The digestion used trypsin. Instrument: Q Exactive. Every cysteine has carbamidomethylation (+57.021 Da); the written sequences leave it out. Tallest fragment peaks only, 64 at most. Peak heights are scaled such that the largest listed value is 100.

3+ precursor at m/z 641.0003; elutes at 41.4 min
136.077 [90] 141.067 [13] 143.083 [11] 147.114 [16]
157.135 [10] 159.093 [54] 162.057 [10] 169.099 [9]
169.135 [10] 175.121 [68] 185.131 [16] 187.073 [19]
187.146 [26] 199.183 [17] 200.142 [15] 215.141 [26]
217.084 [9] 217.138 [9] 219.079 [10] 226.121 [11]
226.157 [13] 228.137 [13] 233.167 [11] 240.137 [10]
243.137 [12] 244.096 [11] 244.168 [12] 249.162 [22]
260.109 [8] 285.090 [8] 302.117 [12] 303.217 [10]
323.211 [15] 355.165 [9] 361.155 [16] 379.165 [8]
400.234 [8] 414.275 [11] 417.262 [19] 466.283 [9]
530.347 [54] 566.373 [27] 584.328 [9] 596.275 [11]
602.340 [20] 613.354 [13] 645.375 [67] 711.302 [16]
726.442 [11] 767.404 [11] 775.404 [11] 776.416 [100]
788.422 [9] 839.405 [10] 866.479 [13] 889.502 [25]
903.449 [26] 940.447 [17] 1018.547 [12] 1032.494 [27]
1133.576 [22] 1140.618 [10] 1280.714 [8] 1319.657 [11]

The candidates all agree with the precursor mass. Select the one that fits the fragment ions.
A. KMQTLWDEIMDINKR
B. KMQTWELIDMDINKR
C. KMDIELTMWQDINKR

Answer A: KMQTLWDEIMDINKR. Compare the matched b and y ions: 15 for A, 7 for B and 5 for C.

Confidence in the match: 90%
Explained peaks: 159.09 = W immonium, 175.12 = y1, 187.15 = internal-TL-CO, 200.14 = internal-IN-CO, 215.14 = internal-TL, 228.14 = internal-IN, 243.14 = internal-EI, 260.11 = internal-MQ, 302.12 = internal-WD, 303.22 = y2, 361.16 = internal-MQT, 400.23 = y3-NH3, 417.26 = y3, 530.35 = y4, 584.33 = b5-H2O, 602.34 = b5, 645.38 = y5, 767.40 = y12++, 776.42 = y6, 788.42 = b6, 889.50 = y7, 903.45 = b7, 1018.55 = y8, 1032.49 = b8, 1133.58 = y9, 1319.66 = y10